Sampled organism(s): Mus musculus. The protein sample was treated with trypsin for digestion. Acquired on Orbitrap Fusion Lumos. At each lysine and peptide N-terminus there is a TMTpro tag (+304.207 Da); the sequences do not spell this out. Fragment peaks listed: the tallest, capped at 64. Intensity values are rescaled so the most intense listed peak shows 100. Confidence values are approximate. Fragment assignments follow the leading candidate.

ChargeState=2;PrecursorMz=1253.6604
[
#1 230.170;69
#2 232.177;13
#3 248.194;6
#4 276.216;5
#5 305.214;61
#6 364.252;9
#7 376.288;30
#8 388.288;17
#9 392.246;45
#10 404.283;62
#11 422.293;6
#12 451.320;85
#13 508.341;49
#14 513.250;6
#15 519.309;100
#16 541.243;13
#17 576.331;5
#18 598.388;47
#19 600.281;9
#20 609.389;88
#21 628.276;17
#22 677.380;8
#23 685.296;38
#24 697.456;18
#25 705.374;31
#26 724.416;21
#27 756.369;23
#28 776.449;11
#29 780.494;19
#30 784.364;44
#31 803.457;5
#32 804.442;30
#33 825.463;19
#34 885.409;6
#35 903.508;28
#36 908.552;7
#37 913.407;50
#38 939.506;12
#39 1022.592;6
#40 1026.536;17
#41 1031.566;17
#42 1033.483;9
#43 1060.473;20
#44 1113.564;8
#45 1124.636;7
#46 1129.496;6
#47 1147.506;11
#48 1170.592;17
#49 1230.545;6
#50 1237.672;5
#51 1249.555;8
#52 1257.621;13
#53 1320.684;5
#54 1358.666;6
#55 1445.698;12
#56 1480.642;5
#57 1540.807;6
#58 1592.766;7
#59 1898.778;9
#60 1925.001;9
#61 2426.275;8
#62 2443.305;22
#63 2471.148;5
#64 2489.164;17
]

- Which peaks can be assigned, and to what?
  451.320: y1; 598.388: y2; 697.456: y3; 404.283: b1; 519.309: b2; 576.331: b3; 705.374: b4; 804.442: b5; 903.508: b6; 1031.566: b7; 780.494: y4-CH4SO; 908.552: y5-CH4SO; 1022.592: y6-CH4SO; 376.288: a1; 677.380: a4; 776.449: a5; 305.214: intact tag

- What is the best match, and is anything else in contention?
  VN(deam)GEVVQSSNTNQM(ox)VFK 0.99

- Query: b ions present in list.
  b1, b2, b3, b4, b5, b6 and b7.

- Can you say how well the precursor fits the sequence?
  m/z calculated: 1253.6588. Resulting error: +1.3 ppm.